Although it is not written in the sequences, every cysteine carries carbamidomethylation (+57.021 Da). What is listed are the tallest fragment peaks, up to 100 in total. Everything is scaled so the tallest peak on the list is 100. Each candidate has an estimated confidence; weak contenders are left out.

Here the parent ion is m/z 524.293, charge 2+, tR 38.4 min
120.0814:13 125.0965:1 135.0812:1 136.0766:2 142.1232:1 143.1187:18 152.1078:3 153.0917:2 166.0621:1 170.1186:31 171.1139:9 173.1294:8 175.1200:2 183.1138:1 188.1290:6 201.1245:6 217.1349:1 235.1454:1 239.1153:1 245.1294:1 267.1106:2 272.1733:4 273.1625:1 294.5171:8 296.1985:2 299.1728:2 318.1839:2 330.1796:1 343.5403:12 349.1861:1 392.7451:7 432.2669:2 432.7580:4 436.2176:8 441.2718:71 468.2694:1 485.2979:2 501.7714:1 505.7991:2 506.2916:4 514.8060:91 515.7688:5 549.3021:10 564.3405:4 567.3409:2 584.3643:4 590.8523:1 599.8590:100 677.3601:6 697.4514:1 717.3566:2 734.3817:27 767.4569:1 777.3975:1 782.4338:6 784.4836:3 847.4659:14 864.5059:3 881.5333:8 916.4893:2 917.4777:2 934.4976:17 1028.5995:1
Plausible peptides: {"ISLGQLSSSR": "99%"}
Modifications: none
Matched intensity: 20%
Bonds covered: 8 of 9
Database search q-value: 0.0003
Protein match: Mitochondrial fission regulator 2 (MTFR2, Q6P444)
Protein positions: 181-190
Taxon: Homo sapiens
Measured neutral mass: 1046.571 Da
Order not shown by the fragments: none
Peak assignments: [(734.3817, "y7"), (934.4976, "y9"), (847.4659, "y8"), (549.3021, "y5"), (436.2176, "y4"), (173.1294, "a2"), (201.1245, "b2"), (677.3601, "y6"), (296.1985, "b3-H2O"), (175.1200, "y1"), (916.4893, "y9-H2O"), (717.3566, "y7-NH3"), (917.4777, "y9-NH3"), (349.1861, "y3"), (330.1796, "y6-H2O²⁺"), (183.1138, "b2-H2O"), (245.1294, "y2-NH3")]

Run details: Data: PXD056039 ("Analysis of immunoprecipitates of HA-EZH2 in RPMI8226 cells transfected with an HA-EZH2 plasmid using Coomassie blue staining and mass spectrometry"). Origin (species): Homo sapiens. Sample conditions: strain: RPMI8226; material: myeloma cell line immunoprecipitate; genotype: transfected with HA-EZH2 plasmid; treatment: anti-HA immunoprecipitation (bait HA-EZH2); extract: anti-HA immunoprecipitate, SDS-PAGE gel band, trypsin digest. Digestion: trypsin. MS instrument: LTQ Orbitrap | fragmentation: HCD.